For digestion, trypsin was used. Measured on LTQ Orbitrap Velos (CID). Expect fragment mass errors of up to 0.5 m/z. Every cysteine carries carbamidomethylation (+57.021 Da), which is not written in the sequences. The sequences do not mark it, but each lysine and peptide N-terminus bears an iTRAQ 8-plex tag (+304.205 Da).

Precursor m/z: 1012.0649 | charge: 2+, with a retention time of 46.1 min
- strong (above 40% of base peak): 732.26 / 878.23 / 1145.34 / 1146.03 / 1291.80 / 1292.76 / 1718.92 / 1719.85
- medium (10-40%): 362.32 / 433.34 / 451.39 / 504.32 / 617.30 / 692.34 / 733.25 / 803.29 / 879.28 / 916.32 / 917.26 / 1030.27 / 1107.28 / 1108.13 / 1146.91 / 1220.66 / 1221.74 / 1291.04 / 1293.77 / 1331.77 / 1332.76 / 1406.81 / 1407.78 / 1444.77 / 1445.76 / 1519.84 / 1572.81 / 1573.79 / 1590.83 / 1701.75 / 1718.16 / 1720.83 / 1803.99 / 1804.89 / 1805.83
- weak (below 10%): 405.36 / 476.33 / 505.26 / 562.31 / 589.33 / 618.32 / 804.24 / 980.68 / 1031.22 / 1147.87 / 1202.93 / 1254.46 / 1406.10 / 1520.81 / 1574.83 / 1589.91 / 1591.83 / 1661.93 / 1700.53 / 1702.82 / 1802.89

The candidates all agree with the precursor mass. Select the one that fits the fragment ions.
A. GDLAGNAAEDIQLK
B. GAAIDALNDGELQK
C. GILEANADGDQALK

B = GAAIDALNDGELQK.

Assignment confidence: confident
Annotation:
y1	451.39
y3	692.34
y5	878.23
y8	1220.66
y9	1291.80
y10	1406.81
y11	1519.84
y12	1590.83
y13	1661.93
b1	362.32
b3	504.32
b4	617.30
b5	732.26
b6	803.29
b7	916.32
b9	1145.34
b11	1331.77
b12	1444.77
b13	1572.81
y2-NH3	562.31
a2	405.36
a3	476.33
a4	589.33
b2 or y1-H2O	433.34
b3 13C	505.26
b4 13C	618.32
b5 13C	733.25
b6 13C	804.24
y5 13C	879.28
b7 13C	917.26
y8 13C	1221.74
y9 13C	1292.76
b11 13C	1332.76
y10 13C	1407.78
b12 13C	1445.76
y11 13C	1520.81
b13 13C	1573.79
y12 13C	1591.83